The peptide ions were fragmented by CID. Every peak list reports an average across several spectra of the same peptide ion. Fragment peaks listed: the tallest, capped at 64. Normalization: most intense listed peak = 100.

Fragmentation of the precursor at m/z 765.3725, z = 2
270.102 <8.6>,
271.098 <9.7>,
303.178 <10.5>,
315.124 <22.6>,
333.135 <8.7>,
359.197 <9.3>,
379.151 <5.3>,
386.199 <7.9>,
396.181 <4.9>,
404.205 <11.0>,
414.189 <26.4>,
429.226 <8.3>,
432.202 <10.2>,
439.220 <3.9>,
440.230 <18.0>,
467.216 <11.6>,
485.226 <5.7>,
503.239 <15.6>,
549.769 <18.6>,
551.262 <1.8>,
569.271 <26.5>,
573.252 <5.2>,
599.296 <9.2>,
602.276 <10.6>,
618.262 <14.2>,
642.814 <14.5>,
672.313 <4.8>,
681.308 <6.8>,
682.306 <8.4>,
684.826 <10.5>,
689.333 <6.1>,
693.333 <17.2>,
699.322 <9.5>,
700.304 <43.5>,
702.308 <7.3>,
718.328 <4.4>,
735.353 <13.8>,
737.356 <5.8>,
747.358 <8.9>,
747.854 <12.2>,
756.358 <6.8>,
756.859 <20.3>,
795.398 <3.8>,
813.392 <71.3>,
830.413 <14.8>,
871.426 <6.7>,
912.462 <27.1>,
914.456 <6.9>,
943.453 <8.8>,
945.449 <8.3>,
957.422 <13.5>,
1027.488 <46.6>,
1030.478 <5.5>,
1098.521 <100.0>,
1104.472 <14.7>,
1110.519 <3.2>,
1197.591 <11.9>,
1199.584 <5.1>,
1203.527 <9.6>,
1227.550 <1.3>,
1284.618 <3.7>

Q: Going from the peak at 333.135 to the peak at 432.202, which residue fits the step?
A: The residue mass of valine (V) is 99.068, which matches the gap of 99.067.

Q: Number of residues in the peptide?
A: Residues: 15.

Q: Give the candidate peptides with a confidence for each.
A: GSTSVADVLMEHGAR
Confidence: 99%

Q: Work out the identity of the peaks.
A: 303.178 -> y3, 315.124 -> b4-H2O, 333.135 -> b4, 404.205 -> a5, 414.189 -> b5-H2O, 432.202 -> b5, 440.230 -> y4, 485.226 -> b6-H2O, 503.239 -> b6, 549.769 -> y10^2+, 551.262 -> y5-H2O, 569.271 -> y5, 599.296 -> y11^2+, 618.262 -> b7, 682.306 -> y6-H2O, 684.826 -> y13-NH3^2+, 693.333 -> y13^2+, 699.322 -> b8-H2O, 700.304 -> y6, 756.358 -> parent-H2O^2+, 756.859 -> parent-NH3^2+, 813.392 -> y7, 830.413 -> b9, 912.462 -> y8, 943.453 -> b10-H2O, 1027.488 -> y9, 1098.521 -> y10, 1197.591 -> y11, 1227.550 -> b12

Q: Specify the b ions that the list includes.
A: b4, b5, b6, b7, b9 and b12.

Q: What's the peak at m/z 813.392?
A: The ion at m/z 813.392 is y7, corresponding to the last 7 residues (LMEHGAR), charge 1+.